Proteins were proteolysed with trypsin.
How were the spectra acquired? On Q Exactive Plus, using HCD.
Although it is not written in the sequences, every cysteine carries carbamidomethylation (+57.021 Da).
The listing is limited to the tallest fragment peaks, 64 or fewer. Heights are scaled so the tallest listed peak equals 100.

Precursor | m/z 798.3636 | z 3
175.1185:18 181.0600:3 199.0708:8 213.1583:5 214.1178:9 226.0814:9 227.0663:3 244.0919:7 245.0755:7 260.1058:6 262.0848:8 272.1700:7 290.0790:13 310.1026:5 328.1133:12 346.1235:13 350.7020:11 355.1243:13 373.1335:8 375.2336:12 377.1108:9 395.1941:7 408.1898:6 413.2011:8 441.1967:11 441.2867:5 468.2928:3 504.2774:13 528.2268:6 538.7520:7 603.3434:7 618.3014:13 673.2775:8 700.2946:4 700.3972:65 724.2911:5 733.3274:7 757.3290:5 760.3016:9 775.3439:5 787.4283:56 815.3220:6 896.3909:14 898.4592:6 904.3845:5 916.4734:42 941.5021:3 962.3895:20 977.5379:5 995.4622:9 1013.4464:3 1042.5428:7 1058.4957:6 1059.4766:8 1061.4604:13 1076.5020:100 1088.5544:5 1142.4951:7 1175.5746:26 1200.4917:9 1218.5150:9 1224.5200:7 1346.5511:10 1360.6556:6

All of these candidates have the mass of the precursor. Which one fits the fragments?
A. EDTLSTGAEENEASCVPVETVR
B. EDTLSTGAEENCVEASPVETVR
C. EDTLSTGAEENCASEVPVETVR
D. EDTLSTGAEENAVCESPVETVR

EDTLSTGAEENAVCESPVETVR, candidate D.

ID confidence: near certain
Explained peaks: 1076.5020 is y9, 700.3972 is y6, 787.4283 is y7, 916.4734 is y8, 1175.5746 is y10, 175.1185 is y1, 504.2774 is y4, 346.1235 is b3, 290.0790 is internal-CE, 355.1243 is internal-EEN-H2O, 375.2336 is y3, 328.1133 is b3-H2O, 350.7020 is y6++, 441.1967 is b4-H2O, 1200.4917 is b12-H2O, 377.1108 is internal-CES, 226.0814 is internal-EN-H2O, 1218.5150 is b12, 262.0848 is internal-CE-CO, 413.2011 is internal-ESPV, 1059.4766 is y9-NH3, 373.1335 is internal-EEN, 603.3434 is y5, 244.0919 is internal-EN, 245.0755 is b2, 538.7520 is y9++, 898.4592 is y8-H2O, 528.2268 is b5-H2O, 260.1058 is internal-VC, 1360.6556 is y12, 1058.4957 is y9-H2O, 775.3439 is b8, 757.3290 is b8-H2O, 904.3845 is b9, 227.0663 is b2-H2O